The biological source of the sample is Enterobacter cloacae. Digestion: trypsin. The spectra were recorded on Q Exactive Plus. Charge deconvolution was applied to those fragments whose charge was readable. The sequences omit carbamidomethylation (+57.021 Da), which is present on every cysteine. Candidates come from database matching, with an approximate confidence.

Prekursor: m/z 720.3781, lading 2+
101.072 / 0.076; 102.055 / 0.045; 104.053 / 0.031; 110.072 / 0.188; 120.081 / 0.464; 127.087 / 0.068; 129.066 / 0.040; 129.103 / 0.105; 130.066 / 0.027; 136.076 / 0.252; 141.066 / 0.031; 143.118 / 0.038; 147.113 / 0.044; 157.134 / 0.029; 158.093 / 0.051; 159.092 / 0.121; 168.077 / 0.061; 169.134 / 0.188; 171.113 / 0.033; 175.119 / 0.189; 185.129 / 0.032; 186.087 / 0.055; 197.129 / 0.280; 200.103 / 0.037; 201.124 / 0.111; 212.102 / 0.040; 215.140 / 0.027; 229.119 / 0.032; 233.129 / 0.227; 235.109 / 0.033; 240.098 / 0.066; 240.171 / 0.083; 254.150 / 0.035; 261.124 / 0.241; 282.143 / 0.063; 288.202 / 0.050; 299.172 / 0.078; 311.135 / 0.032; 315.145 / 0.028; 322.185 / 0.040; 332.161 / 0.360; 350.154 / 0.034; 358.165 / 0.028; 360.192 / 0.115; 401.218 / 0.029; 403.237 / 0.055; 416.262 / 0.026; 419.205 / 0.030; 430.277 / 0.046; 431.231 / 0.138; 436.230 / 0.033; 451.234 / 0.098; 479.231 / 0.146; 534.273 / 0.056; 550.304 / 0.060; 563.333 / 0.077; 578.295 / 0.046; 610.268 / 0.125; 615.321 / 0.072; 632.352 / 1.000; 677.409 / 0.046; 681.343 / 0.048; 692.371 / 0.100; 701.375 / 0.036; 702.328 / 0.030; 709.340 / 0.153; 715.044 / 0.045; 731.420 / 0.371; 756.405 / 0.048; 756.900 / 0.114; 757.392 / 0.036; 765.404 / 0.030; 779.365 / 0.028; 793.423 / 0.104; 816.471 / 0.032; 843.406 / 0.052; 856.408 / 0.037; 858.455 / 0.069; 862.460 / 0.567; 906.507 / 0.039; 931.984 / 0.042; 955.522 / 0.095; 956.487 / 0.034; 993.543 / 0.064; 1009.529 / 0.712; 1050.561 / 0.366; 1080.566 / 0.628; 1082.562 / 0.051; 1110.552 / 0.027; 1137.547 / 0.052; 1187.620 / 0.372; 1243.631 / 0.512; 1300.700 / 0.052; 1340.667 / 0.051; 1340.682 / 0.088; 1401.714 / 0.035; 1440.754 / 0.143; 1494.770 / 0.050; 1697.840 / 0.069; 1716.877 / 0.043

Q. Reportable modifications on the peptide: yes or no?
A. No, none.

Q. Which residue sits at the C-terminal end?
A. Arginine [R].

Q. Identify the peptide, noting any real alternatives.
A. VPYAFMVPVFGGR (very high)

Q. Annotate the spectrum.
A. 175.119 = y1 +R, 436.230 = y4 +FGG, 632.352 = y6 +PV, 731.420 = y7 +V, 862.460 = y8 +M, 1009.529 = y9 +F, 1080.566 = y10 +A, 1243.631 = y11 +Y, 1340.682 = y12 +P, 197.129 = b2 +VP, 360.192 = b3 +Y, 431.231 = b4 +A, 578.295 = b5 +F, 709.340 = b6 +M, 158.093 = y1-NH3, 419.205 = y4-NH3, 615.321 = y6-NH3, 169.134 = a2, 403.237 = a4, 550.304 = a5, 681.343 = a6, 233.129 = int(PY-CO), 235.109 = int(YA), 261.124 = int(PY), 332.161 = int(PYA), 350.154 = int(AFM), 401.218 = int(PVFG), 479.231 = int(PYAF), 610.268 = int(PYAFM), 104.053 = imm(M), 120.081 = imm(F), 136.076 = imm(Y)

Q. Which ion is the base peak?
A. m/z 632.352 represents y6, namely the last 6 residues (PVFGGR), charge 1+.

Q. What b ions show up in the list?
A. b2, b3, b4, b5 and b6.

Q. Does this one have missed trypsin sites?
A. No missed cleavages.

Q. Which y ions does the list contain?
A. y1, y4, y6, y7, y8, y9, y10, y11 and y12.